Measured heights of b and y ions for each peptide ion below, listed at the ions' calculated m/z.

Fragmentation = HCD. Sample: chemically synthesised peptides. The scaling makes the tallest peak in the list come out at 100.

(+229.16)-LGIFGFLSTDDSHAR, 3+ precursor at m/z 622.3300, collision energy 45
175.119 33 y1
192.111 3 y3²⁺
235.627 2 y4²⁺
246.156 14 y2
343.254 26 b1
350.654 2 y6²⁺
383.215 10 y3
400.276 82 b2
401.178 1 y7²⁺
470.247 55 y4
513.360 100 b3
585.274 29 y5
660.428 50 b4
700.301 16 y6
717.450 97 b5
801.349 13 y7
864.518 12 b6
888.381 29 y8
1001.465 4 y9

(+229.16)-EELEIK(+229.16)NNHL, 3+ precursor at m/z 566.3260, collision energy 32
132.102 1 y1
269.161 29 y2
359.213 3 b1
383.204 4 y3
427.756 5 y5²⁺
484.298 7 y6²⁺
488.255 9 b2
497.247 4 y4
548.819 1 y7²⁺
600.866 34 b6²⁺
605.361 2 y8²⁺
657.887 30 b7²⁺
669.883 1 y9²⁺
714.909 100 b8²⁺
730.382 15 b4
783.438 4 b9²⁺
843.466 2 b5
854.505 2 y5

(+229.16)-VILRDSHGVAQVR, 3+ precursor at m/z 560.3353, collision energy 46
175.119 100 y1
274.187 12 y2
329.239 44 b1
356.258 7 b4²⁺
383.720 9 y7²⁺
402.246 7 y3
413.771 16 b5²⁺
442.323 45 b2
457.287 7 b6²⁺
473.283 21 y4
525.817 10 b7²⁺
554.327 65 b8²⁺
555.407 15 b3
572.352 15 y5
603.861 25 b9²⁺
629.373 84 y6
639.380 18 b10²⁺
675.884 4 y12²⁺
703.409 8 b11²⁺
752.943 4 b12²⁺
766.432 20 y7
853.464 23 y8
968.491 13 y9

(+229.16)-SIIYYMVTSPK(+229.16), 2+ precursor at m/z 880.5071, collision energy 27
317.202 22 b1
376.276 9 y1
430.286 43 b2
473.328 100 y2
543.370 60 b3
560.361 37 y3
661.408 45 y4
706.434 39 b4
760.477 24 y5
869.497 32 b5
891.517 26 y6
1000.538 20 b6
1054.580 16 y7
1099.606 15 b7
1200.654 10 b8
1217.644 15 y8
1287.686 6 b9
1330.728 7 y9
1443.812 3 y10

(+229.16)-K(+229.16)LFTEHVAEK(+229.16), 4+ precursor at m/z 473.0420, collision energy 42
294.218 7 b1²⁺
350.760 18 b2²⁺
376.276 52 y1
405.581 9 b6³⁺
424.294 33 b3²⁺
474.818 45 b4²⁺
505.318 34 y2
539.339 100 b5²⁺
576.355 76 y3
587.428 7 b1
607.869 10 b6²⁺
675.424 17 y4
847.581 4 b3
948.628 4 b4
1077.671 8 b5